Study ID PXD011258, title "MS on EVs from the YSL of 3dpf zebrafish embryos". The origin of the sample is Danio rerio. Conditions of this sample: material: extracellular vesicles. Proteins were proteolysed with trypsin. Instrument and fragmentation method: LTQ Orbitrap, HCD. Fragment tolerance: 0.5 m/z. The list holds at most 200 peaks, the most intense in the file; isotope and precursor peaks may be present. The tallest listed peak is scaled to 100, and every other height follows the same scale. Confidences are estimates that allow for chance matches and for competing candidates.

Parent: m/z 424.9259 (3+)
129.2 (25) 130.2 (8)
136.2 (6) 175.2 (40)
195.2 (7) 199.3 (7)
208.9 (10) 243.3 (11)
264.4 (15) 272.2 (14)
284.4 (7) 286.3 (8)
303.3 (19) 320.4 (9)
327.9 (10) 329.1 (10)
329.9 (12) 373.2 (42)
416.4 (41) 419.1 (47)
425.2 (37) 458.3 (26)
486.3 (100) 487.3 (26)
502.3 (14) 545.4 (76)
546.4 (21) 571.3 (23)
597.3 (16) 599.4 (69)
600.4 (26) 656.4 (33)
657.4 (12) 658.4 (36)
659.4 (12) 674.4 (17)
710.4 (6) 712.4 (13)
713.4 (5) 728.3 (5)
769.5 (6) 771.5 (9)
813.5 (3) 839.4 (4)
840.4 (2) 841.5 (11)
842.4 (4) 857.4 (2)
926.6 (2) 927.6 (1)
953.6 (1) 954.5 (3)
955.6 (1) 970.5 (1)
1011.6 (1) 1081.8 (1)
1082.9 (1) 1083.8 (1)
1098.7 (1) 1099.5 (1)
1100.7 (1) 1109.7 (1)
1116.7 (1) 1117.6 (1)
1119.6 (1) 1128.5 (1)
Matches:
#1 NSTIIKAITGVR - moderate
Precursor neutral mass: 1271.756 Da
Assigned peaks:
175.2  y1
208.9  b4^2
286.3  b3-NH3
303.3  b3
320.4  b6-H2O^2
329.1  b6^2
373.2  y7^2
416.4  b4
419.1  parent-H2O^3
486.3  y9^2
545.4  y5
546.4  y5 13C
710.4  b7-H2O
728.3  b7
841.5  b8
842.4  b8 13C
857.4  y8